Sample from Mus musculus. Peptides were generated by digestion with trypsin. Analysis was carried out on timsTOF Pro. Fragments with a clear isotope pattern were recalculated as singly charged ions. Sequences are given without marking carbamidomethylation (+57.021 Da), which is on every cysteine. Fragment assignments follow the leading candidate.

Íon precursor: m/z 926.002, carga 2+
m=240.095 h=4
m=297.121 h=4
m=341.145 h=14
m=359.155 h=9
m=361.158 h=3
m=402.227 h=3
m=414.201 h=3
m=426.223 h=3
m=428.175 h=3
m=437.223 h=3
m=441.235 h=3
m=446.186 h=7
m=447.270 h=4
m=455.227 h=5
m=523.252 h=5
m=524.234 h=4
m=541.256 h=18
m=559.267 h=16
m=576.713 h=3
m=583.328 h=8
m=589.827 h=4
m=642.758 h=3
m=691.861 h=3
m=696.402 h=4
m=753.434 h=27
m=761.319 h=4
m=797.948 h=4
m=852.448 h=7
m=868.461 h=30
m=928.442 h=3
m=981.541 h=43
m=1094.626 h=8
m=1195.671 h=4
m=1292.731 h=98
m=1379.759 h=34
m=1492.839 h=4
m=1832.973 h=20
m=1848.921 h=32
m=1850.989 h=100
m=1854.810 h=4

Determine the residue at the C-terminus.
That is arginine (R).

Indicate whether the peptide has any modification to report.
The answer is yes: deamidation on N10.

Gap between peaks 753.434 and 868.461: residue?
The spacing comes out at 115.027. That corresponds to asparagine (N) with deamidation, residue mass 115.027.

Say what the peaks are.
- 1850.989: p
- 1292.731: y12
- 981.541: y9
- 1379.759: y13
- 868.461: y8
- 753.434: y7
- 541.256: b5-H2O
- 559.267: b5
- 341.145: b3-H2O
- 359.155: b3
- 583.328: y5
- 1094.626: y10
- 852.448: b8-H2O
- 589.827: y11-NH3²⁺
- 1492.839: y14
- 1195.671: y11
- 240.095: b2-H2O
- 426.223: y8-NH3²⁺

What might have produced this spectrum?
EQTLSPTIIN(deam)GLHSIAR, probability 99%

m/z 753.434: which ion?
The peak at m/z 753.434 belongs to y7, i.e. the last 7 residues (GLHSIAR), charge 1+.

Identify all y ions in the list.
y5, y7, y8, y9, y10, y11, y12, y13 and y14.

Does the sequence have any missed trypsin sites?
There are none.

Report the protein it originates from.
Protein transport protein Sec31A (Sec31a, Q3UPL0), residues 1169 to 1185.